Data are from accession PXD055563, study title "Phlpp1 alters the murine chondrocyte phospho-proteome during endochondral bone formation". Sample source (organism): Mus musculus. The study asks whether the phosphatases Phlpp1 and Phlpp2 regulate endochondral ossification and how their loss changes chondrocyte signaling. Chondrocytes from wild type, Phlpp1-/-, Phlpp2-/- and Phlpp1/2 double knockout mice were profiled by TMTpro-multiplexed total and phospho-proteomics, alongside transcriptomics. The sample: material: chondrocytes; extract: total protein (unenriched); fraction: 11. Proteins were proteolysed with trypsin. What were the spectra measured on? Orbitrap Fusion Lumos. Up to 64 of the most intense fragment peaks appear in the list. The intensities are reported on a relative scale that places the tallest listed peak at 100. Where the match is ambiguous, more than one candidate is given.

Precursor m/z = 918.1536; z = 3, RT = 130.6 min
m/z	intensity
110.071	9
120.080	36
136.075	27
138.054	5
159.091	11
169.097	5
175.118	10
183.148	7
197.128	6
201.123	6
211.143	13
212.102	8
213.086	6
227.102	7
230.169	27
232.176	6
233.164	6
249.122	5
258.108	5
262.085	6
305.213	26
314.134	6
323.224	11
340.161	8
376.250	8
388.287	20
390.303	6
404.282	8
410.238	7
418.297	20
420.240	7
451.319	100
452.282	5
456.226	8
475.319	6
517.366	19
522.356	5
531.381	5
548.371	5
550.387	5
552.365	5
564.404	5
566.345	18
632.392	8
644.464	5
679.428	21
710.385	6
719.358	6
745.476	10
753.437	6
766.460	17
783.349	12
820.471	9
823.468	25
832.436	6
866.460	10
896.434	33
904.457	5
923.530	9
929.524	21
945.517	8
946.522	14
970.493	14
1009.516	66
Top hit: [TMTpro]-DM[Oxidation]ESLLPLM[Oxidation]NMVIYSIDK[TMTpro] - about even; [TMTpro]-DM[Oxidation]ESLLPLMNM[Oxidation]VIYSIDK[TMTpro] - about even
Species: Mus musculus; Precursor neutral mass: 2751.439 Da
Peak identities under the best match:
110.071	9	?
120.080	36	?
136.075	27	Imm-Y
138.054	5	?
159.091	11	?
169.097	5	?
175.118	10	?
183.148	7	?
197.128	6	?
201.123	6	?
211.143	13	?
212.102	8	?
213.086	6	?
227.102	7	?
230.169	27	?
232.176	6	?
233.164	6	?
249.122	5	?
258.108	5	?
262.085	6	?
305.213	26	whole tag
314.134	6	?
323.224	11	?
340.161	8	?
376.250	8	?
388.287	20	?
390.303	6	?
404.282	8	?
410.238	7	?
418.297	20	?
420.240	7	b1
451.319	100	y1
452.282	5	?
456.226	8	?
475.319	6	?
517.366	19	?
522.356	5	?
531.381	5	?
548.371	5	?
550.387	5	?
552.365	5	?
564.404	5	?
566.345	18	y2
632.392	8	?
644.464	5	?
679.428	21	y3
710.385	6	?
719.358	6	?
745.476	10	?
753.437	6	?
766.460	17	y4
783.349	12	b4
820.471	9	?
823.468	25	?
832.436	6	b5-CH4SO
866.460	10	?
896.434	33	b5
904.457	5	?
923.530	9	?
929.524	21	y5
945.517	8	b6-CH4SO
946.522	14	?
970.493	14	?
1009.516	66	b6